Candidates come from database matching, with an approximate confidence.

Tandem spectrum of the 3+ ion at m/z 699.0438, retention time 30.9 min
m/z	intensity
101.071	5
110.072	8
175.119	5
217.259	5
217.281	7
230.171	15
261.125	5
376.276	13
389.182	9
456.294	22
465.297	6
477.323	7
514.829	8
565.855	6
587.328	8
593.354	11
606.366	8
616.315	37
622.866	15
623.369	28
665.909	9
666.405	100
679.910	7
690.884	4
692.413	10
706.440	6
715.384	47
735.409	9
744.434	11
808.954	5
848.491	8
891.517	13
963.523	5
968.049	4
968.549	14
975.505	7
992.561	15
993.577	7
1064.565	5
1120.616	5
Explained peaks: 715.384 -> b5; 616.315 -> b4; 456.294 -> y4; 992.561 -> y9; 230.171 -> intact tag; 891.517 -> y8; 593.354 -> y5; 389.182 -> int. PYQ; 110.072 -> imm. H; 975.505 -> b7; 706.440 -> y6; 1120.616 -> y10; 175.119 -> y1; 101.071 -> imm. Q; 690.884 -> y12++
Best candidate: [+229.1629]-EAADVPYQTGQLHPAIR
ID confidence: very strong, 99%
Lower-ranked matches: none
Modified residues: a TMT 6/10/11-plex tag on the N-terminus
Theoretical neutral mass: 2094.1061 Da
Matched intensity: 40%
Backbone bonds with an ion: 9 of 16
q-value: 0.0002
Source protein: protein-tyrosine-phosphatase (Ptprm, A0A0G2K8V0)
Position in protein: 903-919
Taxon: Rattus norvegicus

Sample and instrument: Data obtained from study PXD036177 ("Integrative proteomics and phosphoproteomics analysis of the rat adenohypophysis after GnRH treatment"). Origin (species): Rattus norvegicus. Sample conditions: material: adenohypophysis; multiplexed conditions: negative control and GnRH (gonadorelin) treated. Digestion protease: trypsin. MS/MS on Q Exactive HF, fragmentation by HCD.